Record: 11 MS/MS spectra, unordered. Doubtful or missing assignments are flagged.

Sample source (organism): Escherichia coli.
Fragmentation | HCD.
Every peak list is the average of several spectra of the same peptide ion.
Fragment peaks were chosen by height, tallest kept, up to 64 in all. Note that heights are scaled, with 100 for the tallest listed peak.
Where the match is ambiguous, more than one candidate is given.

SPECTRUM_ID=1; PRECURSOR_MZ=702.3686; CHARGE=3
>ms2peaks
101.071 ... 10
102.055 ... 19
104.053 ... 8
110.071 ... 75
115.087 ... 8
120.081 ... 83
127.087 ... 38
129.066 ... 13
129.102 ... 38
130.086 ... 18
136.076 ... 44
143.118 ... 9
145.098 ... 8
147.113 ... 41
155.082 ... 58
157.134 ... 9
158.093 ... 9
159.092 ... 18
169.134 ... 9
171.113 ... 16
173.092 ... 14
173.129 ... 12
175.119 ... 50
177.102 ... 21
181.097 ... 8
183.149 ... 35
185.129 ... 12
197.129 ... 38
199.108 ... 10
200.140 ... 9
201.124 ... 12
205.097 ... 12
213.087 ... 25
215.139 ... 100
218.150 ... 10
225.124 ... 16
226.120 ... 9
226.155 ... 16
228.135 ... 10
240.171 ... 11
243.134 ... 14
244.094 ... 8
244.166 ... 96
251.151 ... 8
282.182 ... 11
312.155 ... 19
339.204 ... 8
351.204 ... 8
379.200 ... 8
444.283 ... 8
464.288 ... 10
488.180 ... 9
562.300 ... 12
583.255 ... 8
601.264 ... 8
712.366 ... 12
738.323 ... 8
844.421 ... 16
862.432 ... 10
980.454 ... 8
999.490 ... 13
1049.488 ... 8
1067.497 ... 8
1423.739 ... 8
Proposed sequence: EIGPLATPDVLHW(+15.99)TDSLPK (probable, 90%)
Bond coverage: 7 of 18
Fragment assignments:
ion	m/z
a1+	102.055
H immonium	110.071
y1-H2O+	129.102
y1-NH3+	130.086
y1+	147.113
W immonium	159.092
a2+	215.139
b2-H2O+	225.124
y2-H2O+	226.155
b2+	243.134
y2+	244.166
int. PLA	282.182
int. PDV	312.155
int. GPLA	339.204
b4-H2O+	379.200
y4+	444.283
int. PDVLH	562.300
y12++	712.366
y7-H2O+	844.421
y7+	862.432
y8+	999.490

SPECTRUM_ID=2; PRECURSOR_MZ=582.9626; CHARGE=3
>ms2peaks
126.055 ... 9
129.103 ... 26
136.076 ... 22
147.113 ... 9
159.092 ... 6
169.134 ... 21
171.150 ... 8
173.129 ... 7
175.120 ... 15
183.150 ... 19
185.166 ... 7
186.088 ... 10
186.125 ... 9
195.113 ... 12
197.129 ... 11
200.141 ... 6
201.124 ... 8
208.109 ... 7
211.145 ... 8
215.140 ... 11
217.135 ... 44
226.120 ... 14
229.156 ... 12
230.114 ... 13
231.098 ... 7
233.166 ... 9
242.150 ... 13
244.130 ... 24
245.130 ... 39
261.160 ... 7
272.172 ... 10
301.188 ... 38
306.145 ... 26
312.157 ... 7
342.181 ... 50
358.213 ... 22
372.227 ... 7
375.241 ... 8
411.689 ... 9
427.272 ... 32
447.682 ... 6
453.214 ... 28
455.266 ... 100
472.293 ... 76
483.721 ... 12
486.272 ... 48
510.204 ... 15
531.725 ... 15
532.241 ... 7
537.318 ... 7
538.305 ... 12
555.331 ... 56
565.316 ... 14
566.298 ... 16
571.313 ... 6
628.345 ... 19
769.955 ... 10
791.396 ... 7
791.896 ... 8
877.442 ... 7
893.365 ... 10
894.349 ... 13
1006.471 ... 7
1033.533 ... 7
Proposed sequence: YN(+0.98)GLPSMEILGQAAPGK (probable, 90%)
Bond coverage: 7 of 16
Fragment assignments:
ion	m/z
y1-H2O+	129.103
Y immonium	136.076
y1+	147.113
y2-H2O+	186.125
y3+	301.188
y4+	372.227
y6+	571.313
y7+	628.345
b8+	893.365
b9+	1006.471

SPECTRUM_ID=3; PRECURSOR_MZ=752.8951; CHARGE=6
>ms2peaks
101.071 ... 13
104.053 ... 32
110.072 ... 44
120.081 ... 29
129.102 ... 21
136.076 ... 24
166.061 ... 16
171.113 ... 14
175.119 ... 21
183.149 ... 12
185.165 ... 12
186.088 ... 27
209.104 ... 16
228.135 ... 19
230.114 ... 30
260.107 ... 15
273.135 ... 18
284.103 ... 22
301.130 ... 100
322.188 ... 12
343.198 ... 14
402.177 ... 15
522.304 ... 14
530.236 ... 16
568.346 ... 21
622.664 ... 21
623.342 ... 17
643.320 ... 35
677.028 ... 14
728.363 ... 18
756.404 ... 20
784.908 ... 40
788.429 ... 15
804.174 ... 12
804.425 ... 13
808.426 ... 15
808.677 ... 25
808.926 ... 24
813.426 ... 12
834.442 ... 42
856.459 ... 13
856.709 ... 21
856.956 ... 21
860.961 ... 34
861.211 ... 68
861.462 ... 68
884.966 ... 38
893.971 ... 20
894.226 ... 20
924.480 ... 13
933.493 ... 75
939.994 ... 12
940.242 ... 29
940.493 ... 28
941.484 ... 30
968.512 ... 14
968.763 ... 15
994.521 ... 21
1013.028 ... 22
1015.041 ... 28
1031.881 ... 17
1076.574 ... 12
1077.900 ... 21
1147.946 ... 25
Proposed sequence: YHTQLLGQMPLHISLREDLDKGTPTVISRPESEFTAIYR (probable, 90%)
Bond coverage: 16 of 38
Fragment assignments:
ion	m/z
Q immonium	101.071
M immonium	104.053
H immonium	110.072
F immonium	120.081
Y immonium	136.076
int. LG	171.113
y1+	175.119
int. GQ	186.088
int. TQ	230.114
int. QM	260.107
a2+	273.135
b2+	301.130
int. TQL	343.198
b3+	402.177
y4+	522.304
b4+	530.236
y16+++	622.664
b5+	643.320
y12++	728.363
b6+	756.404
y13++	784.908
b7+	813.426
y14++	834.442
y15++	884.966
y16++	933.493
b8+	941.484
y27+++	1031.881
y19++	1076.574

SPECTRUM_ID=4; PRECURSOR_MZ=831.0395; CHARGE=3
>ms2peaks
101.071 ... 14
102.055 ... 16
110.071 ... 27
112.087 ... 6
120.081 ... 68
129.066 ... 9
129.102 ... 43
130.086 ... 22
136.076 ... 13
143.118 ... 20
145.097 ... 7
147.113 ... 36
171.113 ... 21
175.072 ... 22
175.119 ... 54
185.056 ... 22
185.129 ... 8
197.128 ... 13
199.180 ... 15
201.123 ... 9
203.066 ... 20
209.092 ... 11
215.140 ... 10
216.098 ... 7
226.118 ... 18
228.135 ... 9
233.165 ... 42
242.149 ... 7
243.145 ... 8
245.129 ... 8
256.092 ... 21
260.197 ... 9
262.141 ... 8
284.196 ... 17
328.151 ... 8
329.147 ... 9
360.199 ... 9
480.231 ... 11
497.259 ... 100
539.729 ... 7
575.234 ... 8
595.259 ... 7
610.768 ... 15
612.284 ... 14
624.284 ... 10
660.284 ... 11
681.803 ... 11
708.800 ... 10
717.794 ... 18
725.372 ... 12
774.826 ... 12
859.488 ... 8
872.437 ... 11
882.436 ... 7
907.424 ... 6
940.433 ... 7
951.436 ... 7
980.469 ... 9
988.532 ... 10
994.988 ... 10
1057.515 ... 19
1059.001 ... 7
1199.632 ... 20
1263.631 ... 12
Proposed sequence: DSATSQFFINVADNAFLDHGQR plus a potassium ion in place of a proton (+37.956 Da), site not determined (probable, 90%)
Fragment assignments:
ion	m/z
Q immonium	101.071
H immonium	110.071
R-NH3 immonium	112.087
F immonium	120.081
int. VA-CO	143.118
int. VA	171.113
a2+	175.072
y1+	175.119
b2-H2O+	185.056
b2+	203.066
int. SQ	216.098
int. IN	228.135
b3-H2O+	256.092
y3+	360.199
y4-NH3+	480.231
y4+	497.259
y5-NH3+	595.259
y5+	612.284
y12-H2O++	681.803
y6+	725.372
y7+	872.437
y16++	951.436
y9+	1057.515

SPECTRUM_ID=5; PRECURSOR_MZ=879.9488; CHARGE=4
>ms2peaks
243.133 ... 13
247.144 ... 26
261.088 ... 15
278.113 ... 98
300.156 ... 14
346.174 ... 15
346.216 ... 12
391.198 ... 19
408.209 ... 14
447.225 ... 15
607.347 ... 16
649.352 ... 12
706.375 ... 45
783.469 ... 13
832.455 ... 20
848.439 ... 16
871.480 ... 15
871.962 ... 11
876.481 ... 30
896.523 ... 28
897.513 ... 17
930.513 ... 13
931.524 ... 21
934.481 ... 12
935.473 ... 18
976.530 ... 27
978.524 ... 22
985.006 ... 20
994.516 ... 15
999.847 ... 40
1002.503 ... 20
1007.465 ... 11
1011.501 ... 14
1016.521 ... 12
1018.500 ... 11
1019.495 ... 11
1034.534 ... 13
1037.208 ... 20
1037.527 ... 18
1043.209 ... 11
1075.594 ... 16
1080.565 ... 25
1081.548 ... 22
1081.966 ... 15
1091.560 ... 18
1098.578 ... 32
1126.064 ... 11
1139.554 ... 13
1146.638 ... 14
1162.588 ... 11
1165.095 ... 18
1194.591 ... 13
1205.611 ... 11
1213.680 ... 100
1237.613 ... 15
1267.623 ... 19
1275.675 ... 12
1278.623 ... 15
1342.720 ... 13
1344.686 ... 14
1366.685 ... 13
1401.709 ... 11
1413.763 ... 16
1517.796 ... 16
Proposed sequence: YNIEPVITLSHFEM(+15.99)PLHLVQQYGSWTNRK (probable, 90%)
Bond coverage: 12 of 28
Fragment assignments:
ion	m/z
b2-NH3+	261.088
b2+	278.113
b3+	391.198
y7+	848.439
b8+	930.513
y23+++	934.481
y16-H2O++	978.524
y25+++	999.847
y8+	1011.501
b17++	1019.495
y27+++	1080.565
y9+	1139.554
y20-CH4SO++	1205.611
y20++	1237.613
y22++	1344.686
y11+	1366.685

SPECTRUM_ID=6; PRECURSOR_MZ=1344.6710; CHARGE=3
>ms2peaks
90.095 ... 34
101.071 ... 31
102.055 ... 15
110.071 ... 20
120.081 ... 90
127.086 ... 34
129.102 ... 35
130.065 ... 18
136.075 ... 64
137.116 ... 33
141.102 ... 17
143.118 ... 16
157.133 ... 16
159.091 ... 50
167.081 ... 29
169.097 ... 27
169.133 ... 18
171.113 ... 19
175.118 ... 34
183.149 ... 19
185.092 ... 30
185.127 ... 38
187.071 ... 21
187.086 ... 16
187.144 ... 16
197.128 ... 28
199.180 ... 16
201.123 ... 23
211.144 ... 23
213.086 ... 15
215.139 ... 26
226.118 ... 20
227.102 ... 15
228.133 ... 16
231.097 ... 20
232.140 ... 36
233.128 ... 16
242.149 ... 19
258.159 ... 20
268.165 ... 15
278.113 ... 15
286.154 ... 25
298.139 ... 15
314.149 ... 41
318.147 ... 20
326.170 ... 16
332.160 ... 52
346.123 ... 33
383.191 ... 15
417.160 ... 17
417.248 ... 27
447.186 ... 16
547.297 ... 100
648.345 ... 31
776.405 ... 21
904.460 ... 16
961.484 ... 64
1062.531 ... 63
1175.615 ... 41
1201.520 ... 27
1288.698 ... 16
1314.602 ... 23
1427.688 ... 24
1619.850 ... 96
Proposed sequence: VWSGNERDQELLTEDALDDLIPSFLLTGQQTPAFGR (probable, 90%)
Bond coverage: 15 of 35
Fragment assignments:
ion	m/z
Q immonium	101.071
E immonium	102.055
F immonium	120.081
int. PA-CO	141.102
int. AL-CO	157.133
W immonium	159.091
int. PS-H2O	167.081
int. PA	169.097
y1+	175.118
int. IP-CO	183.149
int. PS	185.092
int. AL	185.127
int. DA	187.071
int. LT-CO	187.144
int. LT-H2O	197.128
int. IP	211.144
int. TE-H2O	213.086
int. LT	215.139
int. TE	231.097
y2+	232.140
a2+	258.159
b2+	286.154
int. GQQ	314.149
int. PSF	332.160
int. TED	346.123
int. TEDA	417.160
y5+	547.297
y6+	648.345
y7+	776.405
y8+	904.460
y9+	961.484
y10+	1062.531
y11+	1175.615
b10+	1201.520
y12+	1288.698
b11+	1314.602
b12+	1427.688
y15+	1619.850

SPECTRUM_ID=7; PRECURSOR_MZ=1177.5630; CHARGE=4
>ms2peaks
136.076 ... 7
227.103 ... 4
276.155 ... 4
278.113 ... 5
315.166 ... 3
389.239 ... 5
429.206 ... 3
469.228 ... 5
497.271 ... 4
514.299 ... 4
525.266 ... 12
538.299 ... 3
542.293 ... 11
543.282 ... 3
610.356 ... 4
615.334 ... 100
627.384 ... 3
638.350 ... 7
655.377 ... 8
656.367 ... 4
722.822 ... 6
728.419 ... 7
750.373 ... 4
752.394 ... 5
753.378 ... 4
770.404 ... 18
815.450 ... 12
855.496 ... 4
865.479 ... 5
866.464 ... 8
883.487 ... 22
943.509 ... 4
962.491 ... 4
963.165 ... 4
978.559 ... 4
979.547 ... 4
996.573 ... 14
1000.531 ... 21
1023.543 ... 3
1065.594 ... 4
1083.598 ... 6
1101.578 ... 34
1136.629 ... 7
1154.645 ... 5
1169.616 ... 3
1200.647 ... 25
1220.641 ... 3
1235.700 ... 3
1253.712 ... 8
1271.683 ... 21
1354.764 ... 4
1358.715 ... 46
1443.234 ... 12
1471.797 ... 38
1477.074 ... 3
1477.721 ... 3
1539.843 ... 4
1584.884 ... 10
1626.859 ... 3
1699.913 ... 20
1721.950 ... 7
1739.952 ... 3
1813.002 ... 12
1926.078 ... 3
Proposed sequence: YN(+0.98)PEVDTAPHSAFYEVPYDATTSLLDALGYIKDN(+0.98)LAPDLSYR (possible, 60%)
Fragment assignments:
ion	m/z
Y immonium	136.076
y9++	525.266
y4+	538.299
y6+	750.373
y22++	1220.641
y40+++	1477.074

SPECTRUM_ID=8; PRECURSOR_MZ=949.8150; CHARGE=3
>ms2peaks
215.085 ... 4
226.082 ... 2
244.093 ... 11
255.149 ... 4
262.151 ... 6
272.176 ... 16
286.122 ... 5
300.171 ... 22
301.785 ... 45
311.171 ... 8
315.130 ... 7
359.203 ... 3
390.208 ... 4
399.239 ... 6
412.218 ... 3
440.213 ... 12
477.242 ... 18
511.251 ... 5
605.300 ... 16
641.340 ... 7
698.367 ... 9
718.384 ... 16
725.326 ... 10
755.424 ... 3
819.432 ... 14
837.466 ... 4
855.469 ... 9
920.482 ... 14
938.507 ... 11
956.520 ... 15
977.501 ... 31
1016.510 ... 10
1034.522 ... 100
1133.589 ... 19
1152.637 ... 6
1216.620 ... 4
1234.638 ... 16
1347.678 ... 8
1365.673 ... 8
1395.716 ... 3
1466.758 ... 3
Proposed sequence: WLVGGGALTTPVNEAM(+15.99)TVGGTTLQSQSR (confident, 99%)
Bond coverage: 19 of 27
Fragment assignments:
ion	m/z
int. NE-H2O	226.082
int. NE	244.093
y2+	262.151
a2+	272.176
b2+	300.171
int. PVN	311.171
int. NEA	315.130
y3+	390.208
b3+	399.239
int. TPVN	412.218
int. PVNE	440.213
y4+	477.242
int. PVNEA	511.251
y5+	605.300
b7+	641.340
y6+	718.384
y7+	819.432
b9-H2O+	837.466
b9+	855.469
y8+	920.482
b10-H2O+	938.507
b10+	956.520
y9+	977.501
y10-H2O+	1016.510
y10+	1034.522
y11+	1133.589
b12+	1152.637
y12-H2O+	1216.620
y12+	1234.638
b14+	1395.716
b15+	1466.758

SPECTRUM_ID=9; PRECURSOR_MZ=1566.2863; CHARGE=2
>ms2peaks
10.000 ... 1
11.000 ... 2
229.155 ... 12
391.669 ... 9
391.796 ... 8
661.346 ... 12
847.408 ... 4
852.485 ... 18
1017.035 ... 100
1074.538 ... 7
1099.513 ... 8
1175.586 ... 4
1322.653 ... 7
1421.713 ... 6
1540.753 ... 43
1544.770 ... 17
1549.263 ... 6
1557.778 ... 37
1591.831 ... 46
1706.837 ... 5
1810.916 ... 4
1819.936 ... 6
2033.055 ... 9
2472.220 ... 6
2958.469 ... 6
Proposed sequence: YIGAYTALMDGRLDAVVFTGGIGENAAMVR (probable, 90%)
Bond coverage: 9 of 29
Fragment assignments:
ion	m/z
y6+	661.346
y8+	847.408
y20++	1017.035
y11+	1074.538
b10+	1099.513
y12+	1175.586
y13+	1322.653
y14+	1421.713
b14+	1540.753
parent-NH3++	1557.778
y16+	1591.831
y18+	1819.936
y20+	2033.055

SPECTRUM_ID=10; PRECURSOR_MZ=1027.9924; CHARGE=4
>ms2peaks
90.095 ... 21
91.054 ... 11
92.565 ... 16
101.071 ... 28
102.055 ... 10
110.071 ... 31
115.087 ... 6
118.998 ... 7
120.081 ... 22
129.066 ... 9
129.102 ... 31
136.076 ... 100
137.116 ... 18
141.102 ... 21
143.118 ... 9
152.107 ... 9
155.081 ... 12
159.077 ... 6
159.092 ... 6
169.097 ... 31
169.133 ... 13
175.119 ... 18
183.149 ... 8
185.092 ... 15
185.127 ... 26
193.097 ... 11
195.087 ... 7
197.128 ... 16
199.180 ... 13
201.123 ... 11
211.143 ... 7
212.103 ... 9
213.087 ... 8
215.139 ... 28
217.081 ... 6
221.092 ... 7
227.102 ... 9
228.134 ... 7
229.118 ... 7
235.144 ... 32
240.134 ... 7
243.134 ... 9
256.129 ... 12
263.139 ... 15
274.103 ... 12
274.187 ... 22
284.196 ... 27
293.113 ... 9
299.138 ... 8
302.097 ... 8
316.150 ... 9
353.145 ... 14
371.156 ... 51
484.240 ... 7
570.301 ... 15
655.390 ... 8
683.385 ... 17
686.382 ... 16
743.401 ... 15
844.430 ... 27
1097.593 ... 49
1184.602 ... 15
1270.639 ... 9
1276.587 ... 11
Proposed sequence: YVIGHLCSSSTQPASDIYEDEGILM(+15.99)ISPGATNPELTQR (possible, 60%)
Fragment assignments:
ion	m/z
Q immonium	101.071
E immonium	102.055
H immonium	110.071
Y immonium	136.076
y1+	175.119
a2+	235.144
int. PAS	256.129
b2+	263.139
int. ASD	274.103
int. GIL	284.196
int. DEG	302.097
int. SDI	316.150
int. PASD	371.156
int. PASDI	484.240
b5+	570.301
a6+	655.390
b6+	683.385
y6+	743.401
y12+	1270.639
b12+	1276.587

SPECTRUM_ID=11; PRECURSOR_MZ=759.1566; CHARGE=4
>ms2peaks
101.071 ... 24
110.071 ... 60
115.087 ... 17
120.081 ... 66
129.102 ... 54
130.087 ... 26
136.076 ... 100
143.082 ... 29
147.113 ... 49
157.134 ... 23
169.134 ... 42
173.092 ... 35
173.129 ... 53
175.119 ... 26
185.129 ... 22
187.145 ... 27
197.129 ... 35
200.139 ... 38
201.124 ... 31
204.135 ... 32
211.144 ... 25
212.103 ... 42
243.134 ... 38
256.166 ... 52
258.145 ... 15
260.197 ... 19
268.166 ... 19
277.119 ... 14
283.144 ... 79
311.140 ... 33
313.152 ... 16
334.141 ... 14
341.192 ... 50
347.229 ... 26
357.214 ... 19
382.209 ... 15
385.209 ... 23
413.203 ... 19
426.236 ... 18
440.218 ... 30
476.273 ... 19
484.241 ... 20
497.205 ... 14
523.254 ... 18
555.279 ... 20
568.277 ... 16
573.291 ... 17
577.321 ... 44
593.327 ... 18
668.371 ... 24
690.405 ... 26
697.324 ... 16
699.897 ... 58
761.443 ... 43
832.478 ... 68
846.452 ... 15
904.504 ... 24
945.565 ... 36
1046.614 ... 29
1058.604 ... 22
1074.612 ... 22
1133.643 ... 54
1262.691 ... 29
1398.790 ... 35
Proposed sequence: YFEGVTPNLDTITALPVQGLHVDLVHGK (probable, 90%)
Bond coverage: 10 of 27
Fragment assignments:
ion	m/z
Q immonium	101.071
H immonium	110.071
F immonium	120.081
y1-H2O+	129.102
y1-NH3+	130.087
Y immonium	136.076
y1+	147.113
y2+	204.135
int. GVT	258.145
a2+	283.144
b2+	311.140
int. TPN	313.152
int. FEG	334.141
y3+	341.192
int. PVQG	382.209
int. TPNL	426.236
int. PNLD	440.218
b4+	497.205
y11-NH3++	593.327
y6+	668.371
b6+	697.324
y13++	699.897
y8+	904.504
y10+	1074.612
y13+	1398.790